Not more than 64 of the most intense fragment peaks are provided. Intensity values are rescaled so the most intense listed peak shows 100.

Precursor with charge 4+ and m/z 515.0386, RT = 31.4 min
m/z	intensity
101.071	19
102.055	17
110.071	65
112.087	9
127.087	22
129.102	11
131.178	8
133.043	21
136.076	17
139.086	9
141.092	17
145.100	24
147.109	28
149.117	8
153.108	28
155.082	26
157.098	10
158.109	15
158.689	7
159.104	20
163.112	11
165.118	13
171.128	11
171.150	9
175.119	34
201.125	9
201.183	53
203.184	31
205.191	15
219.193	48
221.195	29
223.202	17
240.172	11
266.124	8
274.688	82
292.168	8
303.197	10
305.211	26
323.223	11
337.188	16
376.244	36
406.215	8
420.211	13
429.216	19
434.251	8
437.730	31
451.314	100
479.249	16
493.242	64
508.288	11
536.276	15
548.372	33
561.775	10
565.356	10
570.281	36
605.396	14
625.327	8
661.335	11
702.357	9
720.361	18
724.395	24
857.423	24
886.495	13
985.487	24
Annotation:
451.314: y1 +K(itraq8)
548.372: y2 +P
274.688: y2²⁺
605.396: y3 +G
303.197: y3²⁺
376.244: b1 +(itraq8)-A
536.276: b2 +C(cam)
720.361: b4 +PS
857.423: b5 +H
429.216: b5²⁺
985.487: b6 +Q
493.242: b6²⁺
570.281: b8²⁺ +PG
702.357: b4-H2O
420.211: b5-H2O²⁺
561.775: b8-NH3²⁺
661.335: b10-H2O²⁺
508.288: a2
127.087: internal PG-CO
155.082: internal PG
266.124: internal HQ
101.071: immonium Q
110.071: immonium H
133.043: immonium C(cam)
305.211: intact tag
ID: (itraq8)-AC(cam)PSHQPGISLGPK(itraq8)
Estimated confidence: near certain, 99%
Mods: an iTRAQ 8-plex tag on the N-terminus, carbamidomethylation on C2 and an iTRAQ 8-plex tag on K14; Elemental formula: C76[13C]14H149N25[15N]2O25S; Calculated monoisotopic mass: 2056.1349 Da; Error: -4.7 ppm; Cleavages seen: 9 of 13; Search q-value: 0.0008; Neutral mass: 2056.125 Da; Order taken from the database: P3-S4, P7-G8, I9-L11

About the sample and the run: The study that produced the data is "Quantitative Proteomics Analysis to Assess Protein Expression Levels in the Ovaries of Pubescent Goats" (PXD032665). Sample origin: Capra hircus. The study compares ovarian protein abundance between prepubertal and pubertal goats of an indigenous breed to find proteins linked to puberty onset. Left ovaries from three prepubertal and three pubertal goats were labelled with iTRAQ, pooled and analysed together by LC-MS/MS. Sample details: strain: Anhui white goat; material: ovary; itraq mix: prepubertal and pubertal ovaries. The protease here was trypsin. Measured on Q Exactive HF.